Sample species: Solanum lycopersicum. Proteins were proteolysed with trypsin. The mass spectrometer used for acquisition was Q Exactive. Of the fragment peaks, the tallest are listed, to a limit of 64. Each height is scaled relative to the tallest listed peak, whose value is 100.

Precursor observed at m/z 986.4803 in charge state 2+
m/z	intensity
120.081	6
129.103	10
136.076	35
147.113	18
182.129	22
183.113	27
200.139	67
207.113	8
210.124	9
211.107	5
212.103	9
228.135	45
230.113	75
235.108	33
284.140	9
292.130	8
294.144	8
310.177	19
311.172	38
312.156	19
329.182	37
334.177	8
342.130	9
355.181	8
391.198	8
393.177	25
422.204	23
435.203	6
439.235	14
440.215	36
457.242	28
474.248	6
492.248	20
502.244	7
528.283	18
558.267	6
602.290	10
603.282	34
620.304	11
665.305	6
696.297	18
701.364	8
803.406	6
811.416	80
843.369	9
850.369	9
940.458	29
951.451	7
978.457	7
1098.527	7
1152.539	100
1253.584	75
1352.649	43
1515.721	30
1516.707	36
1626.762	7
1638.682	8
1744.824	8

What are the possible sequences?
QVTQYVTPDEPWAFYK (99%)

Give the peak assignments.
120.08 imm(F); 129.10 y1-18; 136.08 imm(Y); 147.11 y1; 200.14 a2; 210.12 b2-18; 211.11 b2-17; 212.10 int TQ-18; 228.14 b2; 230.11 int TQ; 284.14 int PW; 292.13 int QY; 310.18 y2; 311.17 b3-18; 312.16 b3-17; 329.18 b3; 342.13 int PDE; 391.20 int QYV; 393.18 int TQY; 439.24 b4-18; 440.22 b4-17; 457.24 b4; 492.25 int VTQY; 502.24 int PWAF; 528.28 y4; 602.29 b5-18; 603.28 b5-17; 620.30 b5; 665.31 int PWAFY; 696.30 int PDEPWA; 701.36 b6-18; 811.42 y6; 940.46 y7; 1152.54 y9; 1253.58 y10; 1352.65 y11; 1515.72 b13; 1626.76 y13-17; 1744.82 y14

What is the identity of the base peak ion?
m/z 1152.539 is identified as y9, representing the last 9 residues (PDEPWAFYK), charge 1+.